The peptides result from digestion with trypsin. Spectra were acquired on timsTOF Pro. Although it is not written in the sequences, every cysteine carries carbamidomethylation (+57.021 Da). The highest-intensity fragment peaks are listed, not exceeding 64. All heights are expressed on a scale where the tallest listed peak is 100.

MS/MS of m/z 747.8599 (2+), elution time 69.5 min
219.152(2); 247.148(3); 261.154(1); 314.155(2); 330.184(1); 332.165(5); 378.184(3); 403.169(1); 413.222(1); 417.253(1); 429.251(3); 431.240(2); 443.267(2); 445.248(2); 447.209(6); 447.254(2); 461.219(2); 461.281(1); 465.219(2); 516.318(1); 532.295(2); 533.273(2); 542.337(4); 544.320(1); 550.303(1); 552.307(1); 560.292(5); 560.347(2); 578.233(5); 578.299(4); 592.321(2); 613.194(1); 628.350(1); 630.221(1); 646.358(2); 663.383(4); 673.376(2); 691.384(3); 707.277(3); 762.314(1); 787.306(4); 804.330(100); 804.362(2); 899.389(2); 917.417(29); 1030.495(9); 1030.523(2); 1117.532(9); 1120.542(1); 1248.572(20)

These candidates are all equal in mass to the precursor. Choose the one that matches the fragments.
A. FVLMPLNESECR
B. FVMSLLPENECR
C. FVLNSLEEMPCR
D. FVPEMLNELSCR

(B)
Count of matched b and y ions: 2 for A, 12 for B, 2 for C and 2 for D.

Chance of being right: 0.99
What each peak is: a2 = 219.15, b2 = 247.15, int MSL-H2O = 314.16, int MSL = 332.17, b3 = 378.18, int MSLL = 445.25, b4-H2O = 447.21, b4 = 465.22, a5 = 550.30, b5-H2O = 560.29, y4 = 578.23, b5 = 578.30, int PENEC = 630.22, b6-H2O = 673.38, b6 = 691.38, y5 = 707.28, y6-NH3 = 787.31, y6 = 804.33, y7 = 917.42, y8 = 1030.50, y9 = 1117.53, y10 = 1248.57